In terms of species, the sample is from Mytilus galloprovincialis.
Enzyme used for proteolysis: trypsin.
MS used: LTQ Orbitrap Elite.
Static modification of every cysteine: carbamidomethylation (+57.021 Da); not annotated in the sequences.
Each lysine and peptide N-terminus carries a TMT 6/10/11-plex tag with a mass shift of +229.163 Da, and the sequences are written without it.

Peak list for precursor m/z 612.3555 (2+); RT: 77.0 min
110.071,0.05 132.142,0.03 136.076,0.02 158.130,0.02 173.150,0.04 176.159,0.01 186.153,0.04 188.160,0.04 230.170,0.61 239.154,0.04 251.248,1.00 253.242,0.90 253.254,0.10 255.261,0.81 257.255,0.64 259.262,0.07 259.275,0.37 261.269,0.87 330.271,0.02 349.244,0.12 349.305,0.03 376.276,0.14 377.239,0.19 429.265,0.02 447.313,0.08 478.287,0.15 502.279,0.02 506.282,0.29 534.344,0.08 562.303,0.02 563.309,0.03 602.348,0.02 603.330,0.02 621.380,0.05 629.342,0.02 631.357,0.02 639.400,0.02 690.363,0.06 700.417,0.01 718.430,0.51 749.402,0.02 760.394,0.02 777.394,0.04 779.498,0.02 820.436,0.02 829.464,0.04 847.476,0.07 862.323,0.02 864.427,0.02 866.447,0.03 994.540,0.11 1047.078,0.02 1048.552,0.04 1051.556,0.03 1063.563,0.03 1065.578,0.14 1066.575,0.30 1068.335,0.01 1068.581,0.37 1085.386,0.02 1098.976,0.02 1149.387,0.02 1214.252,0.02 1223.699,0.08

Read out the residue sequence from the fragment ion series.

The neutral mass of the precursor (m/z 612.3555, 2+) is 1222.696 Da.

y series, read from the C-terminus, starting from water plus a proton (19.018):
y1 376.276: +357.258 = K(+229.16)
y2 447.313: +71.037 = A
y3 534.344: +87.031 = S
y4 621.380: +87.036 = S
y5 718.430: +97.050 = P
y6 847.476: +129.046 = E
Subtracting the last y ion from MH+: 376.23 = F with the terminal +229.16

b ladder from the N-terminus, baseline proton = 1.007:
b1 377.239: +376.232 = F with the terminal +229.16
b2 506.282: +129.043 = E
b3 603.330: +97.048 = P
b4 690.363: +87.033 = S
b5 777.394: +87.031 = S
Going from the last b ion to the whole peptide (MH+ minus water): 428.30 = a gap that may be A + K(+229.16) (this step gives no order)

The match is FEPSSAK (calculated mass 1222.696 Da).

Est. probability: 99%
Marked peaks: {"230.170": "tag ion", "349.244": "a1", "376.276": "y1", "377.239": "b1", "447.313": "y2", "478.287": "a2", "506.282": "b2", "534.344": "y3", "603.330": "b3", "621.380": "y4", "690.363": "b4", "700.417": "y5-H2O", "718.430": "y5", "749.402": "a5", "777.394": "b5", "829.464": "y6-H2O", "847.476": "y6", "1223.699": "p"}